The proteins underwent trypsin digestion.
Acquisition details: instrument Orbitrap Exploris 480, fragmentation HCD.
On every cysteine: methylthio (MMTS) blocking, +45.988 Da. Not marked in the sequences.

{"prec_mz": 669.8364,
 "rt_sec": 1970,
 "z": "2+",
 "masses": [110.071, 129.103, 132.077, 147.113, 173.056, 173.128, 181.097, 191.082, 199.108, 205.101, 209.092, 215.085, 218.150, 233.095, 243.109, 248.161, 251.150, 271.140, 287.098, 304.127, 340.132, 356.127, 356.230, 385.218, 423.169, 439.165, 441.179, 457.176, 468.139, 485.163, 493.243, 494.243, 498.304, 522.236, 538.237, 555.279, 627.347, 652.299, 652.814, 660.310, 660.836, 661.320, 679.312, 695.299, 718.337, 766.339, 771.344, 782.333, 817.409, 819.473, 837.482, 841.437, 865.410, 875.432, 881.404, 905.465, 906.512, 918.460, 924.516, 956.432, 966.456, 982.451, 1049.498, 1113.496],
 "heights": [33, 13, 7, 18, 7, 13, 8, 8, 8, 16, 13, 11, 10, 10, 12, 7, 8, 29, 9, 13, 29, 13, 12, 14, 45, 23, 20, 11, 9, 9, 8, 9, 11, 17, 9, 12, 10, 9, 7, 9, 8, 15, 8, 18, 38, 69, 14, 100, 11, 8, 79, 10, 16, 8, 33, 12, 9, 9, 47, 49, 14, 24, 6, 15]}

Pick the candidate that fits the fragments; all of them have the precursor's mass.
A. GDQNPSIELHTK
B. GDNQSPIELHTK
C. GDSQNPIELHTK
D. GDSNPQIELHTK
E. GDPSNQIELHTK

Final answer: B, GDNQSPIELHTK. Matched b and y ions stand at 7 for A, 9 for B, 7 for C, 6 for D and 6 for E.

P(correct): 0.99
Peak assignments: 110.071: immonium H, 129.103: y1-H2O, 147.113: y1, 173.056: b2, 248.161: y2, 287.098: b3, 385.218: y3, 485.163: b5-NH3, 498.304: y4, 627.347: y5, 660.836: prec-H2O(2+), 661.320: prec-NH3(2+), 695.299: b7-NH3, 819.473: y7-H2O, 837.482: y7, 906.512: y8-H2O, 924.516: y8
Probably co-isolated: EPMTVSSDQM(ox)AK/2 at m/z 670.29, with 218.150: y2, 493.243: y4, 782.333: y7, 881.404: y8, 982.451: y9, 1113.496: y10